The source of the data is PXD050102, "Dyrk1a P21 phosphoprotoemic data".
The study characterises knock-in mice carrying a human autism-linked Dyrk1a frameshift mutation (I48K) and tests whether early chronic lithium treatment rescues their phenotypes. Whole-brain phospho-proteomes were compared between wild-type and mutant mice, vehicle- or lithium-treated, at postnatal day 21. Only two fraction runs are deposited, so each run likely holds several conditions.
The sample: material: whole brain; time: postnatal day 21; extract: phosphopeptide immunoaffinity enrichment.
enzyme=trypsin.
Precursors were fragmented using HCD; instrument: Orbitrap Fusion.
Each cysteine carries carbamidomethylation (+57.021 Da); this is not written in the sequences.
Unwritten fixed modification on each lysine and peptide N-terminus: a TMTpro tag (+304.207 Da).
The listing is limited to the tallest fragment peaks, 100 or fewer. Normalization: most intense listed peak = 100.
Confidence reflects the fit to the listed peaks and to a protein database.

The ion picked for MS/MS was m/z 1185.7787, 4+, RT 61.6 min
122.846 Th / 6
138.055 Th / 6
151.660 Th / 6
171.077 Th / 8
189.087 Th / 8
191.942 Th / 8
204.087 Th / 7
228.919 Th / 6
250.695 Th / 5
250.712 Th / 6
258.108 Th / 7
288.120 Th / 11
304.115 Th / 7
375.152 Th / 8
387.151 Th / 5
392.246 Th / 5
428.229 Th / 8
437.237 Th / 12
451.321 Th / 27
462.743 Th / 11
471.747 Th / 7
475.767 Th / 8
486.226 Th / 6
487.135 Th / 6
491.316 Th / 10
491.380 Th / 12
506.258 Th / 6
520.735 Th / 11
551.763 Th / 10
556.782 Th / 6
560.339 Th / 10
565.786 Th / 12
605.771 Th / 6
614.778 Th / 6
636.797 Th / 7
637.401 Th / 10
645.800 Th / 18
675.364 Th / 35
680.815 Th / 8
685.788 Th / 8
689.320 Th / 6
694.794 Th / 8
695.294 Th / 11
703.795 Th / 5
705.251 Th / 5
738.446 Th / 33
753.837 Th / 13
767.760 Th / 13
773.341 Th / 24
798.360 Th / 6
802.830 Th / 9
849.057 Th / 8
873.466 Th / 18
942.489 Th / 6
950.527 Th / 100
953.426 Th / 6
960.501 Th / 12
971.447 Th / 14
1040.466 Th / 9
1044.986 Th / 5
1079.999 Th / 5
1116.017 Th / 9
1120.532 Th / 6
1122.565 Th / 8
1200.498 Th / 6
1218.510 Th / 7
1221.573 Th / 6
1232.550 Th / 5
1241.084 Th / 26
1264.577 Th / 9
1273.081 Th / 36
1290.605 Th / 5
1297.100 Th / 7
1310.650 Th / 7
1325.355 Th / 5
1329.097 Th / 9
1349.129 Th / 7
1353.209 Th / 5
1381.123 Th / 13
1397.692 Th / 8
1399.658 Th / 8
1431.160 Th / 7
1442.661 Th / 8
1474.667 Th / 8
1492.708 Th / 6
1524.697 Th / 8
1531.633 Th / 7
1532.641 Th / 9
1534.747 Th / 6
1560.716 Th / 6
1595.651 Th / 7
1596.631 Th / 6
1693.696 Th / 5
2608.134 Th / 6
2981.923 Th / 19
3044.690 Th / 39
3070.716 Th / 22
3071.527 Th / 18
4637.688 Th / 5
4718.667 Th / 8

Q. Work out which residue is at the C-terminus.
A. The residue is lysine (K).

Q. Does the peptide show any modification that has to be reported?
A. Yes, report phosphorylation on S3 and oxidation on M21.

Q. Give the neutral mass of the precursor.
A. 4739.086 Da, where the mass equals 4 times (m/z − 1.00728).

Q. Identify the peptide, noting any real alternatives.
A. {"SVS[Phospho]DPTSCTSSEAVSTSQPAM[Oxidation]AACQHQHSSTGDPDTWK": "near certain"}

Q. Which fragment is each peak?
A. 451.321 [y1], 637.401 [y2], 738.446 [y3], 950.527 [y5], 475.767 [y5^2+], 1310.650 [y9], 1397.692 [y10], 1534.747 [y11], 1079.999 [y16^2+], 1273.081 [y20^2+], 849.057 [y20^3+], 1431.160 [y23^2+], 1474.667 [y24^2+], 392.246 [b1], 491.316 [b2], 773.341 [b4], 971.447 [b6], 1218.510 [b8], 1693.696 [b13], 1241.084 [y20-CH4SO^2+], 1264.577 [y20-NH3^2+], 1442.661 [y24-CH4SO^2+], 560.339 [b3-H3PO4], 675.364 [b4-H3PO4], 873.466 [b6-H3PO4], 953.426 [b6-H2O], 960.501 [b7-H3PO4], 1040.466 [b7-H2O], 1120.532 [b8-H3PO4], 1200.498 [b8-H2O], 1221.573 [b9-H3PO4], 171.077 [TS-H2O internal], 189.087 [TS internal], 288.120 [SEA internal], 304.115 [SSE internal], 375.152 [SSEA internal]

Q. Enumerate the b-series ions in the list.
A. b1, b2, b4, b6, b8 and b13.

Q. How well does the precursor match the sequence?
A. The deviation from the calculated m/z of 1185.7750 is +3.1 ppm.